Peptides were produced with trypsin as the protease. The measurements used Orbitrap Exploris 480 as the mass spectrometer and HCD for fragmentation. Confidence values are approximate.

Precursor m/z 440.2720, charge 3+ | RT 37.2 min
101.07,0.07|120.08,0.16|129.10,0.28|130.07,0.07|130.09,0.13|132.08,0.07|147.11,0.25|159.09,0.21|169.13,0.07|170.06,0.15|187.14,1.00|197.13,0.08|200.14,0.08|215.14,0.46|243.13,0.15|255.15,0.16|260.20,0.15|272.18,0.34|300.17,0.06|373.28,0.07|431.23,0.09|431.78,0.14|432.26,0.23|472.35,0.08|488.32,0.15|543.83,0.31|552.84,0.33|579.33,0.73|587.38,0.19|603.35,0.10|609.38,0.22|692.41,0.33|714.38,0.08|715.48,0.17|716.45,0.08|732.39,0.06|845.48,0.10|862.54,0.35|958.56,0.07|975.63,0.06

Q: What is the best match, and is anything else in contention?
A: TLEIFKDVILK (99%)

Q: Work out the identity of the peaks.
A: {"imm(F)": 120.08, "y1-18": 129.10, "y1-17": 130.09, "y1": 147.11, "y3^2+": 187.14, "b2-18": 197.13, "b2": 215.14, "int. LE": 243.13, "y2": 260.20, "y3": 373.28, "y4": 472.35, "y8^2+": 488.32, "y9-18^2+": 543.83, "y9^2+": 552.84, "y5": 587.38, "y10^2+": 609.38, "y7": 862.54, "y8": 975.63}

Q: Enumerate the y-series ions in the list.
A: y1, y2, y3, y4, y5, y7, y8, y9 and y10.

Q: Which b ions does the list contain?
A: b2.

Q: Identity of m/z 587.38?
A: The m/z 587.38 peak is y5, meaning the last 5 residues (DVILK), charge 1+.